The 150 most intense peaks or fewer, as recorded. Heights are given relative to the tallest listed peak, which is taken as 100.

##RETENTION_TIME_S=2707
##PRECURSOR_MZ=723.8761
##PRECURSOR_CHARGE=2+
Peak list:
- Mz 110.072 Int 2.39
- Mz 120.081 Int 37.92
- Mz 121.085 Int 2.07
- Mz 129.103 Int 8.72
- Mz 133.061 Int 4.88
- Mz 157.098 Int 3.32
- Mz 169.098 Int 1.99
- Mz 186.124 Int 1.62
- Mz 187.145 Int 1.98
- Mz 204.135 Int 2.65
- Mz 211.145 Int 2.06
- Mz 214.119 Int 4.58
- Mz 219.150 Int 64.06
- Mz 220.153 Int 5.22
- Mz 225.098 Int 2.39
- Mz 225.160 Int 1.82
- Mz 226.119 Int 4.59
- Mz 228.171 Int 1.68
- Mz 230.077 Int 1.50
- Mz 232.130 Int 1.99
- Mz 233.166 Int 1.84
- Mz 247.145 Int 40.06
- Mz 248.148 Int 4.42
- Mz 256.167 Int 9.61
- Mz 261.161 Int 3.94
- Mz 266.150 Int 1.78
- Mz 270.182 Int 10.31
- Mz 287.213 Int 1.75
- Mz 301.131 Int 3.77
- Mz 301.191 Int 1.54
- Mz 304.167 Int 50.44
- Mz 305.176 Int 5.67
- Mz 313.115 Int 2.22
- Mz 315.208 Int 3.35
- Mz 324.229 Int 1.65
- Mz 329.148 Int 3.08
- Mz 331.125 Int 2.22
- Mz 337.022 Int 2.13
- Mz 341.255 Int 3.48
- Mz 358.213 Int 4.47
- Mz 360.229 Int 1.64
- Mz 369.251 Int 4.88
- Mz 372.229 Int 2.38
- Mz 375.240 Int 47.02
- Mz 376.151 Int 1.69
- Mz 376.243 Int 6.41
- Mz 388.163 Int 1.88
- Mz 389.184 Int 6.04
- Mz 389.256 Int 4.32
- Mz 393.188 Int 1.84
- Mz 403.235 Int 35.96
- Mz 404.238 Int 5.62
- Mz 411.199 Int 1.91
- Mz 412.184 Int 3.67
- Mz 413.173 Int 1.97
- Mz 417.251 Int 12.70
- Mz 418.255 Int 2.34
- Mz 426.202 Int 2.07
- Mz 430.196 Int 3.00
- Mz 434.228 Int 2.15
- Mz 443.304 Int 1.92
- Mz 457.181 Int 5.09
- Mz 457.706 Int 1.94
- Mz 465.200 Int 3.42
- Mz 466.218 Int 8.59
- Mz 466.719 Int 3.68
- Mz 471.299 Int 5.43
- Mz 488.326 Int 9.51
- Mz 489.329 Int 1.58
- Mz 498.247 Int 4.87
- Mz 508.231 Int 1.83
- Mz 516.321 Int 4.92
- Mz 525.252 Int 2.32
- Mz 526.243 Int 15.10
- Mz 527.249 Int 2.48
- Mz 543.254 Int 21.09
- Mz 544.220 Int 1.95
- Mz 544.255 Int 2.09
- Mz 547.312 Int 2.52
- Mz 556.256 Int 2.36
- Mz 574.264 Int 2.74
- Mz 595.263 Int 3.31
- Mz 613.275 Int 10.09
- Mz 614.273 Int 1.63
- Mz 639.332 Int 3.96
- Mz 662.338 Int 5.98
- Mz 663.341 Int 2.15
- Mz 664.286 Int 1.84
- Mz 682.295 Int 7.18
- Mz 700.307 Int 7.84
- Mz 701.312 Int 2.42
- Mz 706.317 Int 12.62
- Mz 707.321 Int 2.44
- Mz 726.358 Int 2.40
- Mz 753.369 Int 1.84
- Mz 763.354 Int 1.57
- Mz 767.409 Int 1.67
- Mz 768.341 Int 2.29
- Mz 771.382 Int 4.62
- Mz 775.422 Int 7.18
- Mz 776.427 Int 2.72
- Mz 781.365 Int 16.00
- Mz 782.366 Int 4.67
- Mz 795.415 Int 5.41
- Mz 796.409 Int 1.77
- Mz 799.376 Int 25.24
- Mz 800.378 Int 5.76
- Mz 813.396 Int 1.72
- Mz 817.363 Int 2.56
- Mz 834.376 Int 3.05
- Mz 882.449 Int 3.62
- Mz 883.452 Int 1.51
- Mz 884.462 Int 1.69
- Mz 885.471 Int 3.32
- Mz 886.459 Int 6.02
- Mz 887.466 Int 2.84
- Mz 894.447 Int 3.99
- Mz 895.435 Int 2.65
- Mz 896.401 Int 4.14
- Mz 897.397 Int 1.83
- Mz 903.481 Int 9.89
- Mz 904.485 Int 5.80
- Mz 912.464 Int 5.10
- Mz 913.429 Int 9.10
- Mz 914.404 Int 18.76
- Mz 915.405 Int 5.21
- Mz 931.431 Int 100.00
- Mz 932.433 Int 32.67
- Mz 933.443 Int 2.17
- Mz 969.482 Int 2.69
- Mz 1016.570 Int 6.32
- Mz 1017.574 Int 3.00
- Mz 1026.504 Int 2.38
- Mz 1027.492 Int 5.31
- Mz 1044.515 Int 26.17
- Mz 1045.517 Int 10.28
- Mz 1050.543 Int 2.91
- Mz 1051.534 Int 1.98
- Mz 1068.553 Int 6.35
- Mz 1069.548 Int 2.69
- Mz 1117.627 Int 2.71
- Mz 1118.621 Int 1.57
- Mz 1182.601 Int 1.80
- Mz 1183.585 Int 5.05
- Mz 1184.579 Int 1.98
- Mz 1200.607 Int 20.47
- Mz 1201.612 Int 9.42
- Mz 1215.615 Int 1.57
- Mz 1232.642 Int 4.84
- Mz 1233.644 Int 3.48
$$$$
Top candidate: FVGVIPQYHSSVN
Conf.: firm, 99%
Molecular formula: C67H99N17O19; Monoisotopic mass: 1445.7303 Da; Precursor mass error: +5.1 ppm; Explained intensity: 68%; From protein: Raftlin (RFTN1, Q14699); Location: 158-170; Taxon: Homo sapiens; Precursor neutral mass: 1445.738 Da; Order not shown by the fragments: F1-V2, H9-S11
Interpreted peaks: immonium H at 110.072, immonium F at 120.081, immonium F M+1 at 121.085, int(VG-CO) at 129.103, y1 at 133.061, int(VG) at 157.098, int(IP) at 211.145, y2-H2O at 214.119, a2 at 219.150, a2 M+1 at 220.153, int(HS) at 225.098, int(PQ) at 226.119, y2 at 232.130, b2 at 247.145, b2 M+1 at 248.148, int(VGV) at 256.167, int(GVI) at 270.182, int(YH) at 301.131, b3 at 304.167, int(VGVI) at 369.251, a4 at 375.240, a4 M+1 at 376.243, int(YHS) at 388.163, int(PQY) at 389.184, b4 at 403.235, b4 M+1 at 404.238, int(HSSV) at 411.199, y8-NH3 2+ at 457.706, y8 2+ at 466.218, y8 2+ M+1 at 466.719, a5 at 488.326, a5 M+1 at 489.329, b5 at 516.321, int(PQYH) at 526.243, int(PQYH) M+1 at 527.249, y5 at 543.254, y5 M+1 at 544.255, int(PQYHS) at 613.275, int(PQYHS) M+1 at 614.273, int(PQYHSS) at 700.307, int(PQYHSS) M+1 at 701.312, y6 at 706.317, y6 M+1 at 707.321, y7 at 834.376, y8-NH3 at 914.404, y8-NH3 M+1 at 915.405, y8 at 931.431, y8 M+1 at 932.433, y8 M+2 at 933.443, y9-H2O at 1026.504, y9-NH3 at 1027.492, y9 at 1044.515, y9 M+1 at 1045.517, y11-H2O at 1182.601, y11-NH3 at 1183.585, y11-NH3 M+1 at 1184.579, y11 at 1200.607, y11 M+1 at 1201.612, b11 at 1215.615

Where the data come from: Taxonomy: Homo sapiens. Fragmentation technique: HCD.